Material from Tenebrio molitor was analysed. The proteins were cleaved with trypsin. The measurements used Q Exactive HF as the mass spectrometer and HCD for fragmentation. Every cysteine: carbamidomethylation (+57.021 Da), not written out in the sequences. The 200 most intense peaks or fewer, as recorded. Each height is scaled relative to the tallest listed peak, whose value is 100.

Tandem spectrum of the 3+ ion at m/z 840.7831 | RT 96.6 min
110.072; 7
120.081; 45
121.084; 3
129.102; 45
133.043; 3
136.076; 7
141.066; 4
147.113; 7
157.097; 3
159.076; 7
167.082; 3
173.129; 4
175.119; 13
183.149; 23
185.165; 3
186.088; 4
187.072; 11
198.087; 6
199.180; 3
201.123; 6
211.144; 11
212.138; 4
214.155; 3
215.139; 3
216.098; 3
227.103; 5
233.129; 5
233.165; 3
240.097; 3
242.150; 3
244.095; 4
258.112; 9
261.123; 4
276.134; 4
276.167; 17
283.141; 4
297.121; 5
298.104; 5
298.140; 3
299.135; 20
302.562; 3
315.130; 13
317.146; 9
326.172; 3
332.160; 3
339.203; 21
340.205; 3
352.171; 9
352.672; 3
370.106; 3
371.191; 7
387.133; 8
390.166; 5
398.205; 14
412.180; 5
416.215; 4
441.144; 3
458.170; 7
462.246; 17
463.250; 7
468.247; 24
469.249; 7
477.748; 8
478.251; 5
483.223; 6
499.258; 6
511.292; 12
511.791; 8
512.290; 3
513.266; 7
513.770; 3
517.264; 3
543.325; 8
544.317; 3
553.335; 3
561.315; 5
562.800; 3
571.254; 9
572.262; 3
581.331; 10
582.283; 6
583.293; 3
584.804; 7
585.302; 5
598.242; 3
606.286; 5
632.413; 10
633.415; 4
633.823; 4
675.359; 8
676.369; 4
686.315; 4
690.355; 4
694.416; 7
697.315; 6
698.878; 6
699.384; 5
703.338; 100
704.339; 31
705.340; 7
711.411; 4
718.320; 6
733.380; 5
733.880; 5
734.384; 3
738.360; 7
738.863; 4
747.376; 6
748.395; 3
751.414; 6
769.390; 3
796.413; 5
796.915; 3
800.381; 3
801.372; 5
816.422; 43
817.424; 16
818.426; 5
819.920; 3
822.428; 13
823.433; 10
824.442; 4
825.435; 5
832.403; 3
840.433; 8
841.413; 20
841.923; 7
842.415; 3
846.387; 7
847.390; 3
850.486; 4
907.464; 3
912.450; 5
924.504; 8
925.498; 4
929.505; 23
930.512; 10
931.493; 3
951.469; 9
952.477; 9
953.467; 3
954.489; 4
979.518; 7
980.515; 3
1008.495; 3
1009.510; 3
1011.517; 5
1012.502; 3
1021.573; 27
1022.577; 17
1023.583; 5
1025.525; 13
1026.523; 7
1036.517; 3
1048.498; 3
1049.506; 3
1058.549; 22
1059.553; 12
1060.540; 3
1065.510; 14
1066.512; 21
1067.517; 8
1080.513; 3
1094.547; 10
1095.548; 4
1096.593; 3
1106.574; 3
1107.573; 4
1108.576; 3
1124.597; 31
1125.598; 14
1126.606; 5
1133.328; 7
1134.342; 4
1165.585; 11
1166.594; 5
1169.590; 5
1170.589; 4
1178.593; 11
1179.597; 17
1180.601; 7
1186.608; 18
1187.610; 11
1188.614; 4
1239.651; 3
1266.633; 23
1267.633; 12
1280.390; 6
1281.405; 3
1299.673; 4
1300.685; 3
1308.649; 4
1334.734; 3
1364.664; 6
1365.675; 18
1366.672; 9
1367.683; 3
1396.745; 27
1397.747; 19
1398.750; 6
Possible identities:
1. ISKVDPANEAVPIQEILPNSETR, 0.99
Modifications: none
Elemental formula: C109H182N30O38
Calculated mass: 2519.3231 Da
Source protein: Protein Skeletor (GEV33_009495, A0A8J6HFP8)
Species: Tenebrio molitor
Neutral mass: 2519.327 Da
Order not fixed by the main ion series: I1-S2, K3-A7, N8-E9, P12-I13, N19-E21
Fragment ions:
ion	m/z
y1	175.119
y2	276.167
y5	606.286
y6	703.338
y6++	352.171
y7	816.422
y8	929.505
y9	1058.549
y10	1186.608
y12	1396.745
y12++	698.878
b2	201.123
b7	711.411
b9	954.489
b9++	477.748
b10	1025.525
b10++	513.266
b11	1124.597
b11++	562.800
b13	1334.734
b15++	796.413
y6-NH3	686.315
y10-NH3	1169.590
y10-H2O++	584.804
y12-NH3++	690.355
b10-NH3	1008.495
b11-H2O	1106.574
b11-NH3	1107.573
a2	173.129
a11	1096.593
PAN internal	283.141
PNS internal	299.135
PIQ internal	339.203
IQE internal	371.191
PANE internal	412.180
PIQE internal	468.247
PANEA internal	483.223
PIQEI internal	581.331
PIQEIL internal	694.416
PIQ internal M+1	340.205
y6++ M+1	352.672
PIQE internal M+1	469.249
b9++ M+1	478.251
b10++ M+1	513.770
y10-H2O++ M+1	585.302
y12++ M+1	699.384
y6 M+1	704.339
y6 M+2	705.340
b15++ M+1	796.915
y7 M+1	817.424
y7 M+2	818.426
y8 M+1	930.512
b10 M+1	1026.523
y9 M+1	1059.553
b11-NH3 M+1	1108.576
b11 M+1	1125.598
b11 M+2	1126.606
y10-NH3 M+1	1170.589
y10 M+1	1187.610
y10 M+2	1188.614
y12 M+1	1397.747
y12 M+2	1398.750
Another precursor seems to contribute: GEQGELNEFNVWTR, 2+, precursor 839.90. Ions: b2 187.072, b3 315.130, y3 462.246, y4 561.315, y5 675.359, y6 822.428, y7 951.469, y8 1065.510, y9 1178.593, y11 1364.664